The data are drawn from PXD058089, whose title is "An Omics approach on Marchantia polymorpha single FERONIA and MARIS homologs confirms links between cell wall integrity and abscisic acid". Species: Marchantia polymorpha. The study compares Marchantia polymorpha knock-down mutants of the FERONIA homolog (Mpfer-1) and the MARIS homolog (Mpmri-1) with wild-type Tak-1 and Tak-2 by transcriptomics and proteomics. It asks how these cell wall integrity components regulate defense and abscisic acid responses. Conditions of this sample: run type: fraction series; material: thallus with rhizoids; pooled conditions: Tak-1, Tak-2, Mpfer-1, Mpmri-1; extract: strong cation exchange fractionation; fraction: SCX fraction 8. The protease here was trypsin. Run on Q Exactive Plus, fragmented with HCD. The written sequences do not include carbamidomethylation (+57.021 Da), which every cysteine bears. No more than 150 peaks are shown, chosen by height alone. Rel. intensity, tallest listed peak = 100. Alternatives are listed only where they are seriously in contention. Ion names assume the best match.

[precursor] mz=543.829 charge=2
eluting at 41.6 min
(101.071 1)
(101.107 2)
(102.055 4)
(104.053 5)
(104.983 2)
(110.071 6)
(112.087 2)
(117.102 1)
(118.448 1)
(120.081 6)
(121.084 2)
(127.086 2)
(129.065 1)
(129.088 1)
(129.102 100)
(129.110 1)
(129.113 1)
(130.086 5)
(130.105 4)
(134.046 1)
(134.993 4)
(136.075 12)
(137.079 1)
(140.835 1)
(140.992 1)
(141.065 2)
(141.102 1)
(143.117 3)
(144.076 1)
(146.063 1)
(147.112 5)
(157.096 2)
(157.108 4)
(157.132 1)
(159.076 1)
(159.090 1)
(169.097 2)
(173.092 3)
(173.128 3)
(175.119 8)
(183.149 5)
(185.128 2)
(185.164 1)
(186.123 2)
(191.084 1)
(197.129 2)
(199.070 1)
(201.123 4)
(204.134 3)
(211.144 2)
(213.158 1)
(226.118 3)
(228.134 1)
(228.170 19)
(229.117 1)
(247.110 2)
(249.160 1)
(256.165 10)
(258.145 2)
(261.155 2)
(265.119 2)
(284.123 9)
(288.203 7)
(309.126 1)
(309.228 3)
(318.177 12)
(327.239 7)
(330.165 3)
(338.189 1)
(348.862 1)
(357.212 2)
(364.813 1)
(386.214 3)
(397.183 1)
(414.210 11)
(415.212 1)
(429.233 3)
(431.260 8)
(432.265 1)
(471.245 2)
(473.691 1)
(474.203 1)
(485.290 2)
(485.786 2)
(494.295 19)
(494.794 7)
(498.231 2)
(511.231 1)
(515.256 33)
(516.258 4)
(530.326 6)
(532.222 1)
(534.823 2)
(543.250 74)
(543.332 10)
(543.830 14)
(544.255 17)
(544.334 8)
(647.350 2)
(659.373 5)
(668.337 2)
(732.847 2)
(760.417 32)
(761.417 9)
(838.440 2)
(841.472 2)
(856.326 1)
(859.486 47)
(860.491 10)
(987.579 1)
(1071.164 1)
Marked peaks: 147.112 = y1 +K | 204.134 = y2 +G | 261.155 = y3 +G | 318.177 = y4 +G | 431.260 = y5 +L | 530.326 = y6 +V | 659.373 = y7 +E | 760.417 = y8 +T | 859.486 = y9 +V | 987.579 = y10 +K | 494.295 = y10++ | 228.170 = b2 +VK | 327.239 = b3 +V | 129.102 = y1-H2O | 130.086 = y1-NH3 | 186.123 = y2-H2O | 841.472 = y9-H2O | 485.290 = y10-H2O++ | 485.786 = y10-NH3++ | 211.144 = b2-NH3 | 309.228 = b3-H2O | 534.823 = p-H2O++ | 543.830 = p++ | 228.134 = int(LGG) | 330.165 = int(VTE) | 429.233 = int(VTEV) | 101.107 = Imm-K | 102.055 = Imm-E | 432.265 = y5 isotope | 494.794 = y10++ isotope | 544.334 = p++ isotope | 761.417 = y8 isotope | 860.491 = y9 isotope
Suggested sequence: VKVTEVLGGGK
Confidence: 99%
Also possible: none in contention
Theoretical neutral mass: 1085.6445 Da
Bonds covered: 10 of 10
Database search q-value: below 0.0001
Source protein: Ribonuclease (AXG93_1027s1120, A0A176W327)
Position in protein: 745-755
Observed mass: 1085.643 Da